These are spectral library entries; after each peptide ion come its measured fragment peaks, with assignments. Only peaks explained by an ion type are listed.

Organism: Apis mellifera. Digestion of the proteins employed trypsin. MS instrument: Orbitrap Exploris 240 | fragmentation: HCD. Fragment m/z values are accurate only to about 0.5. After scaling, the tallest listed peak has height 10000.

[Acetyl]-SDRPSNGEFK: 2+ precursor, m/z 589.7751
peak_mz 120.15; rel_int 10000; label immonium F
peak_mz 129.16; rel_int 9316; label y1-H2O
peak_mz 147.21; rel_int 8526; label y1
peak_mz 227.12; rel_int 1073; label b2-H2O
peak_mz 245.14; rel_int 1004; label b2
peak_mz 294.25; rel_int 7006; label y2
peak_mz 401.23; rel_int 2614; label b3
peak_mz 405.26; rel_int 800; label y3-H2O
peak_mz 699.39; rel_int 1002; label b6
peak_mz 756.43; rel_int 1744; label b7
peak_mz 885.49; rel_int 3959; label b8
ID confidence: almost certain, 99%

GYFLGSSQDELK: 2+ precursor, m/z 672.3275
peak_mz 120.17; rel_int 10000; label immonium F
peak_mz 129.18; rel_int 1167; label y1-H2O
peak_mz 136.13; rel_int 2363; label immonium Y
peak_mz 147.13; rel_int 1027; label y1
peak_mz 193.17; rel_int 3540; label a2
peak_mz 221.16; rel_int 3037; label b2
peak_mz 242.26; rel_int 587; label y2-H2O
peak_mz 243.20; rel_int 757; label y2-NH3
peak_mz 260.23; rel_int 988; label y2
peak_mz 368.19; rel_int 1276; label b3
peak_mz 371.31; rel_int 570; label y3-H2O
peak_mz 389.19; rel_int 490; label y3
peak_mz 504.26; rel_int 559; label y4
peak_mz 719.49; rel_int 696; label y6
peak_mz 863.45; rel_int 2196; label y8
peak_mz 976.57; rel_int 742; label y9
ID confidence: almost certain, 99%

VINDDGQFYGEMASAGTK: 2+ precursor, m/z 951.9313
peak_mz 147.22; rel_int 1624; label y1
peak_mz 185.30; rel_int 10000; label a2
peak_mz 213.25; rel_int 4885; label b2
peak_mz 248.24; rel_int 1105; label y2
peak_mz 287.24; rel_int 1053; label y3-H2O
peak_mz 305.24; rel_int 3206; label y3
peak_mz 327.25; rel_int 1764; label b3
peak_mz 358.23; rel_int 785; label y4-H2O
peak_mz 376.28; rel_int 3813; label y4
peak_mz 377.23; rel_int 1287; label y4 isotope
peak_mz 442.28; rel_int 1133; label b4
peak_mz 445.27; rel_int 841; label y5-H2O
peak_mz 463.34; rel_int 5591; label y5
peak_mz 464.36; rel_int 898; label y5 isotope
peak_mz 516.33; rel_int 869; label y6-H2O
peak_mz 534.38; rel_int 4314; label y6
peak_mz 535.31; rel_int 980; label y6 isotope
peak_mz 557.36; rel_int 701; label b5
peak_mz 665.41; rel_int 3372; label y7
peak_mz 794.51; rel_int 1160; label y8
peak_mz 851.48; rel_int 7271; label y9
peak_mz 852.47; rel_int 2191; label y9 isotope
peak_mz 996.54; rel_int 703; label y10-H2O
peak_mz 1014.56; rel_int 5396; label y10
peak_mz 1015.54; rel_int 2074; label y10 isotope
peak_mz 1161.64; rel_int 4062; label y11
peak_mz 1162.66; rel_int 1720; label y11 isotope
peak_mz 1346.81; rel_int 1813; label y13
ID confidence: almost certain, 99%

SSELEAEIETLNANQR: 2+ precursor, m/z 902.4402
peak_mz 157.14; rel_int 2027; label b2-H2O
peak_mz 175.16; rel_int 5566; label b2 or y1
peak_mz 286.22; rel_int 8448; label b3-H2O
peak_mz 303.25; rel_int 2286; label y2
peak_mz 304.14; rel_int 4434; label b3
peak_mz 389.16; rel_int 1307; label a4
peak_mz 399.19; rel_int 1990; label b4-H2O
peak_mz 417.29; rel_int 4231; label b4 or y3
peak_mz 488.47; rel_int 1435; label y4
peak_mz 528.25; rel_int 1517; label b5-H2O
peak_mz 546.21; rel_int 1524; label b5
peak_mz 599.30; rel_int 1069; label b6-H2O
peak_mz 602.36; rel_int 3578; label y5
peak_mz 603.35; rel_int 1034; label y5 isotope
peak_mz 715.49; rel_int 2587; label y6
peak_mz 816.49; rel_int 5953; label y7
peak_mz 817.61; rel_int 1294; label y7 isotope
peak_mz 927.56; rel_int 1083; label y8-H2O
peak_mz 928.53; rel_int 1279; label y8-NH3
peak_mz 945.58; rel_int 10000; label y8
peak_mz 946.52; rel_int 3873; label y8 isotope
peak_mz 1058.69; rel_int 7394; label y9
peak_mz 1059.73; rel_int 3605; label y9 isotope
peak_mz 1187.71; rel_int 5334; label y10
peak_mz 1188.68; rel_int 2739; label y10 isotope
peak_mz 1258.73; rel_int 7074; label y11
peak_mz 1259.70; rel_int 4606; label y11 isotope
peak_mz 1387.77; rel_int 3158; label y12 or b13
ID confidence: almost certain, 99%

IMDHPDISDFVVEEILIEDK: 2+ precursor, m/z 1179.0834
peak_mz 147.23; rel_int 3176; label y1
peak_mz 227.23; rel_int 2468; label b2-H2O
peak_mz 244.14; rel_int 1405; label y2-H2O
peak_mz 262.21; rel_int 8955; label y2
peak_mz 373.23; rel_int 7192; label y3-H2O
peak_mz 391.27; rel_int 5029; label y3
peak_mz 469.33; rel_int 10000; label a4
peak_mz 497.26; rel_int 7021; label b4
peak_mz 498.27; rel_int 2188; label b4 isotope
peak_mz 504.32; rel_int 6074; label y4
peak_mz 617.41; rel_int 5020; label y5
peak_mz 618.31; rel_int 1342; label y5 isotope
peak_mz 709.37; rel_int 4421; label b6
peak_mz 730.48; rel_int 1619; label y6
peak_mz 794.44; rel_int 1605; label a7
peak_mz 822.51; rel_int 2773; label b7
peak_mz 859.49; rel_int 1389; label y7
peak_mz 988.59; rel_int 1730; label y8
peak_mz 1024.54; rel_int 3962; label b9
peak_mz 1025.53; rel_int 1989; label b9 isotope
peak_mz 1171.62; rel_int 5645; label b10
peak_mz 1172.59; rel_int 4099; label b10 isotope
peak_mz 1270.68; rel_int 8140; label b11
peak_mz 1271.73; rel_int 4922; label b11 isotope
peak_mz 1369.80; rel_int 3342; label b12
peak_mz 1370.71; rel_int 2629; label b12 isotope
peak_mz 1498.85; rel_int 1796; label b13
peak_mz 1627.87; rel_int 4160; label b14
peak_mz 1628.86; rel_int 3765; label b14 isotope
peak_mz 1740.95; rel_int 1899; label b15
peak_mz 1741.98; rel_int 1387; label b15 isotope
peak_mz 1861.05; rel_int 1914; label y16
ID confidence: almost certain, 99%